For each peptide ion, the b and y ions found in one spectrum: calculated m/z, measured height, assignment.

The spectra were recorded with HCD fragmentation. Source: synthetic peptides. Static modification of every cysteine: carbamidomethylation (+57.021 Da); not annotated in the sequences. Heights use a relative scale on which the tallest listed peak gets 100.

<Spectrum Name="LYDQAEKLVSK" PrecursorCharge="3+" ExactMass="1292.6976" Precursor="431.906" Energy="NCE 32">
<productMz>147.113 234.145 277.155 287.700 333.213 387.740 392.182 446.297 451.769 509.282 574.392 590.814 703.435 774.472 848.415 902.531 1017.557</productMz>
<h>48 100 8 3 34 8 3 38 16 48 34 38 40 80 15 16 18</h>
<annotation>"y1" "y2" "b2" "y5++" "y3" "y7++" "b3" "y4" "y8++" "y9++" "y5" "y10++" "y6" "y7" "b7" "y8" "y9"</annotation>
</Spectrum>

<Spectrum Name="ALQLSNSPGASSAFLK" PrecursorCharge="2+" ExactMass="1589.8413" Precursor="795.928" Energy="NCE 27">
<productMz>147.113 185.128 260.197 313.187 407.265 426.271 439.243 478.302 513.303 565.334 627.346 639.838 652.366 703.867 714.378 723.404 760.409 780.425 877.478 939.489 964.510 1078.553 1165.585 1278.669 1331.659 1406.727 1444.743</productMz>
<h>7 19 8 84 8 19 2 4 13 6 4 2 12 15 21 4 2 7 100 2 39 41 76 40 2 3 1</h>
<annotation>"y1" "b2" "y2" "b3" "y3" "b4" "y9++" "y4" "b5" "y5" "b6" "y13++" "y6" "y14++" "b7" "y7" "y15++" "y8" "y9" "b10" "y10" "y11" "y12" "y13" "b14" "y14" "b15"</annotation>
</Spectrum>

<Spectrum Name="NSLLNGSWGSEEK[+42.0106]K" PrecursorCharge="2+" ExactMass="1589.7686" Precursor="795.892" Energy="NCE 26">
<productMz>147.113 202.082 315.166 317.218 428.250 446.261 542.293 575.304 599.315 638.812 662.336 686.347 695.354 719.357 738.870 905.436 992.468 1049.490 1145.522 1163.533 1276.617 1389.701</productMz>
<h>11 26 100 12 26 9 5 6 2 5 11 2 6 48 2 35 20 55 5 71 36 6</h>
<annotation>"y1" "b2" "b3" "y2" "b4" "y3" "b5" "y4" "b6" "y11++" "y5" "b7" "y12++" "y6" "y13++" "y7" "y8" "y9" "b11" "y10" "y11" "y12"</annotation>
</Spectrum>

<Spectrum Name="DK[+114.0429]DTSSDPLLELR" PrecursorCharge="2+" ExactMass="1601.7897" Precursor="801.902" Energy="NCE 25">
<productMz>175.119 288.203 358.172 417.246 473.199 530.330 574.247 643.414 661.279 740.466 744.389 748.311 855.493 863.338 942.525 1029.557 1073.475 1130.605 1186.559 1245.632 1315.601 1428.685</productMz>
<h>15 30 41 34 36 14 19 4 15 100 26 12 29 41 48 61 9 55 23 98 15 5</h>
<annotation>"y1" "y2" "b2" "y3" "b3" "y4" "b4" "y5" "b5" "y6" "y12++" "b6" "y7" "b7" "y8" "y9" "b9" "y10" "b10" "y11" "b11" "b12"</annotation>
</Spectrum>

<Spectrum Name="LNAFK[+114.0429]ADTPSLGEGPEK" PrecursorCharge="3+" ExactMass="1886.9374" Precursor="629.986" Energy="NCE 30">
<productMz>147.113 228.134 299.171 365.193 373.208 430.230 437.725 446.240 457.235 488.248 507.759 559.272 616.294 688.378 721.860 729.378 759.415 795.394 816.410 830.912 874.442 887.934 913.463 975.489 1014.510 1129.537 1159.574 1200.574 1442.712</productMz>
<h>8 64 27 2 12 37 2 3 76 3 8 10 75 6 19 35 3 15 52 8 6 5 100 12 16 17 2 26 2</h>
<annotation>"y1" "b2" "b3" "y7++" "y3" "y4" "b7++" "b4" "y9++" "b8++" "y10++" "y5" "y6" "b5" "y13++" "y7" "b6" "y14++" "y8" "y15++" "b7" "y16++" "y9" "b8" "y10" "y11" "b10" "y12" "y13"</annotation>
</Spectrum>

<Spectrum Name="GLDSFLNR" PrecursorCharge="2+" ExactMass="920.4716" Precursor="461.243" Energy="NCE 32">
<productMz>171.113 175.119 275.161 286.140 289.162 373.172 402.246 549.314 636.346 751.373</productMz>
<h>30 13 2 8 11 2 28 24 55 100</h>
<annotation>"b2" "y1" "y4++" "b3" "y2" "b4" "y3" "y4" "y5" "y6"</annotation>
</Spectrum>

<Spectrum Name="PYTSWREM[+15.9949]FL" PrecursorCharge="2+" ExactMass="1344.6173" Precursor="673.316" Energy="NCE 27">
<productMz>132.102 261.123 279.170 362.171 426.206 534.234 543.258 607.769 711.349 791.383 897.429 920.426 984.461 1067.462 1085.508 1248.572</productMz>
<h>3 41 9 18 4 20 3 21 9 5 9 7 33 11 100 27</h>
<annotation>"y1" "b2" "y2" "b3" "y3" "b8++" "y8++" "b9++" "y5" "b6" "y6" "b7" "y7" "b8" "y8" "y9"</annotation>
</Spectrum>